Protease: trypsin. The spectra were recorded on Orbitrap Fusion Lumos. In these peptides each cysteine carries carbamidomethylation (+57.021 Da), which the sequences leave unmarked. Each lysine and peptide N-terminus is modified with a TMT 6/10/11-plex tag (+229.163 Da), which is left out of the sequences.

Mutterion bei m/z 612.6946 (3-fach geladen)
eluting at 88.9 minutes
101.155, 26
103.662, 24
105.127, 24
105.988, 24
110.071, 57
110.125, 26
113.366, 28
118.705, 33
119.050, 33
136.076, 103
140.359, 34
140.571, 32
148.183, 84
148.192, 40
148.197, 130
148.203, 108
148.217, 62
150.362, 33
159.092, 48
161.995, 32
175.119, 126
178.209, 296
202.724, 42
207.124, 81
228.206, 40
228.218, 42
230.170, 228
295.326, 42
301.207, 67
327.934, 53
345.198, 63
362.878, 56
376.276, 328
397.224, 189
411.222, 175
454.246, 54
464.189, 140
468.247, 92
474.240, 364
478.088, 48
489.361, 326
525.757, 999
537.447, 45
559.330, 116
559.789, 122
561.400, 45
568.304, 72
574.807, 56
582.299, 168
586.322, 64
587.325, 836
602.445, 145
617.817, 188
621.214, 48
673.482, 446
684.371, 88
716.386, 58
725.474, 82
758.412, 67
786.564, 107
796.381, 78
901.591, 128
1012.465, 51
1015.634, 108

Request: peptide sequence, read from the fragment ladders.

Given a precursor m/z of 612.6946 and a charge of 3+, the neutral mass equals 1835.062 Da.

y ladder, read from the C-terminal end, beginning with water plus a proton (19.018):
y1 376.276: +357.258 = K(+229.16)
y2 489.361: +113.085 = L/I
y3 602.445: +113.084 = L/I
y4 673.482: +71.037 = A
y5 786.564: +113.082 = L/I
y6 901.591: +115.027 = D
y7 1015.634: +114.043 = N
Subtracting the last y ion from MH+: 820.44 = a gap that this step does not resolve

For the b series, read from the N-terminus and start from a proton (1.007):
b1 345.198: +344.191 = D with the terminal +229.16
b2 474.240: +129.042 = E
b3 587.325: +113.085 = L/I
b4 684.371: +97.046 = P

Between the cleavages of b 684.371 and y 1015.634, by the precursor mass: 137.07 = H

DEIPHNDIALLK, calculated mass 1835.056 Da, is the peptide that was matched. The masses do not tell L from I, so that choice is not read from the ladders.

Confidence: very strong
Marked peaks:
- 376.276: y1 +K
- 489.361: y2 +L
- 602.445: y3 +L
- 673.482: y4 +A
- 786.564: y5 +I
- 901.591: y6 +D
- 1015.634: y7 +N
- 345.198: b1 +D
- 474.240: b2 +E
- 587.325: b3 +I
- 684.371: b4 +P
- 411.222: b5^2+ +H
- 468.247: b6^2+ +N
- 525.757: b7^2+ +D
- 582.299: b8^2+ +I
- 617.817: b9^2+ +A
- 559.330: a3
- 464.189: PHND internal
- 110.071: immonium H
- 230.170: cleaved tag